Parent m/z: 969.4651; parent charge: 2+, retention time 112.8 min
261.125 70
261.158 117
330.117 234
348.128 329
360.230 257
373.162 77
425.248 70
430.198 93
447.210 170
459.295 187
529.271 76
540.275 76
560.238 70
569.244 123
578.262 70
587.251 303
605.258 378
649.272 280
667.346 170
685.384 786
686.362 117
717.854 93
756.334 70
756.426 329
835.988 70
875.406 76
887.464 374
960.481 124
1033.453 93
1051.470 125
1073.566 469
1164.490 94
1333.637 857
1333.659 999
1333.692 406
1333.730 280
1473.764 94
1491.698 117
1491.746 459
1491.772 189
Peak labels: y2 = 261.158 | y3 = 360.230 | y4 = 459.295 | y6 = 685.384 | y7 = 756.426 | y8 = 887.464 | y9 = 1073.566 | y11 = 1333.659 | y11++ = 667.346 | y12++ = 717.854 | y13 = 1491.746 | b3 = 348.128 | b6 = 605.258 | b9 = 1051.470 | b3-H2O = 330.117 | b6-H2O = 587.251 | b9-H2O = 1033.453 | b10-H2O = 1164.490 | int PY = 261.125
Call: DTMVGTPYWMAPEVVNK
Assignment confidence: 99%
Chemical formula: C87H132N20O26S2
Matched intensity: 63%
Backbone bonds with an ion: 11 of 16
Species: Fasciola hepatica
Measured neutral mass: 1936.916 Da
Stretches of unproven order: D1-M3, P7-Y8, P12-E13, N16-K17

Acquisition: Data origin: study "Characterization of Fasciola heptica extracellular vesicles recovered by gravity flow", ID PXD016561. In terms of species, the sample is from Fasciola hepatica. Recorded for this sample: material: extracellular vesicles from excretory-secretory products; time: adult stage, 5 h culture; extract: gravity flow dialysis isolation. Peptides were generated by digestion with trypsin.